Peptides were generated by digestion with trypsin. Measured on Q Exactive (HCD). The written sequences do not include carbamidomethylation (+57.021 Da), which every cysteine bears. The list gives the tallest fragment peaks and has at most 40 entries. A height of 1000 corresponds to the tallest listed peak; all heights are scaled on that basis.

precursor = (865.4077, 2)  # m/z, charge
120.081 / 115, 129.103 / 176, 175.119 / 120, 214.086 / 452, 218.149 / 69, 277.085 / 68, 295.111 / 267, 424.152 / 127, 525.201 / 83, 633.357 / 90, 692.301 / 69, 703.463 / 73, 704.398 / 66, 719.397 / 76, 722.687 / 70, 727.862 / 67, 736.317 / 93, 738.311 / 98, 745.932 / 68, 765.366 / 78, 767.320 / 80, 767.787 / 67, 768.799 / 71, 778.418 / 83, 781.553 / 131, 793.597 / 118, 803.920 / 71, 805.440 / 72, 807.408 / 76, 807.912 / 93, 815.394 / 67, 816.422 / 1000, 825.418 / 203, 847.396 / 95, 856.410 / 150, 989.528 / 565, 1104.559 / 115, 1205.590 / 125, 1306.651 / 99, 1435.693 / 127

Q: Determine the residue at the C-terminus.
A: Lysine (K).

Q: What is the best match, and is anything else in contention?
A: FM[Oxidation]ETTDPSTASSLQAK
Confidence: highly likely
Other possibilities: none close

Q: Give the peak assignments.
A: 120.08 (Imm-F), 129.10 (y(1)-H2O), 218.15 (y(2)), 295.11 (b(2)), 424.15 (b(3)), 525.20 (b(4)), 633.36 (y(6)), 704.40 (y(7)), 805.44 (y(8)), 989.53 (y(10)), 1104.56 (y(11)), 1205.59 (y(12)), 1306.65 (y(13)), 1435.69 (y(14))

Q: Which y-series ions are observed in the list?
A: y2, y6, y7, y8, y10, y11, y12, y13 and y14.